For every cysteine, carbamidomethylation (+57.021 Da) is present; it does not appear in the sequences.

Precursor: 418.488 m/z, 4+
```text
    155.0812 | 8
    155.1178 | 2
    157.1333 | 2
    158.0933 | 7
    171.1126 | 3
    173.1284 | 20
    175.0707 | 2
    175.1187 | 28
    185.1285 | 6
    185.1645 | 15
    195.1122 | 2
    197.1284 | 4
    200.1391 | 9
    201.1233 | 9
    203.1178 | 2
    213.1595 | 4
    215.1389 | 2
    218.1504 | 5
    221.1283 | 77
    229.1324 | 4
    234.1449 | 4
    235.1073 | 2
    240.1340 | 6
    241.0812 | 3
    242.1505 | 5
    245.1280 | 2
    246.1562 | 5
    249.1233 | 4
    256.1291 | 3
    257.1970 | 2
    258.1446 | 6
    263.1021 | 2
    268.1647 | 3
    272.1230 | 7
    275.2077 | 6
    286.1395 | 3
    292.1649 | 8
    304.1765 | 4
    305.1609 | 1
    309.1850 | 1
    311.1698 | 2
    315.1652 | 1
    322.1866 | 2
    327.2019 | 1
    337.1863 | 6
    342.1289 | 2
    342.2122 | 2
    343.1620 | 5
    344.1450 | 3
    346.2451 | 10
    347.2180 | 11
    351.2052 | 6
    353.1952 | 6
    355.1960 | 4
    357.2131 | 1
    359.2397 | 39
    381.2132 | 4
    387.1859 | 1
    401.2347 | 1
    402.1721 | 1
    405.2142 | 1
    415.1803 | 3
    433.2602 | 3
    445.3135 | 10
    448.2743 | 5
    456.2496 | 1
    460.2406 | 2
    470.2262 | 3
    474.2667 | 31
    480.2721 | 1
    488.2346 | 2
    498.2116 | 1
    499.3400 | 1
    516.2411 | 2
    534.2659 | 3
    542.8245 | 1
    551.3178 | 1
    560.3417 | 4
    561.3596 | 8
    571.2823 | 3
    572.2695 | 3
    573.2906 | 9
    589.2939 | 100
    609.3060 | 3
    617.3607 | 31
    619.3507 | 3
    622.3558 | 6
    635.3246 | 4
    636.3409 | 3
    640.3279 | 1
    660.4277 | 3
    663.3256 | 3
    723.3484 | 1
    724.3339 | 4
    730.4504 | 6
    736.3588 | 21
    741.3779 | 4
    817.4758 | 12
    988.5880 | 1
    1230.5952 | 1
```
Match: VKEETPGLSIGDVAKK (confidence 0.90)
Modifications: none
Calculated mass: 1669.9251 Da
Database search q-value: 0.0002
Order taken from the database: V1-E3, E4-T5, P6-G7
Explained peaks:
- y2-H2O, 257.20
- y2, 275.21
- y6²⁺, 309.19
- y3, 346.25
- b3, 357.21
- y4, 445.31
- y11²⁺, 542.82
- y5, 560.34
- y6, 617.36
- y7, 730.45
- b7, 741.38
- y8, 817.48

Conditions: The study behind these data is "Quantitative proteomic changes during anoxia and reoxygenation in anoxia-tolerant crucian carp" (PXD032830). Tissue lysis, acetone precipitation, reduction and alkylation, trypsin digestion, ZipTip C18 cleanup; nano-LC on a 50 cm PepMap C18 column with a Q Exactive, data-dependent top-10 HCD, label-free quantification. Sample details: organism: Carassius carassius. Digest: trypsin. Spectrometer: Q Exactive.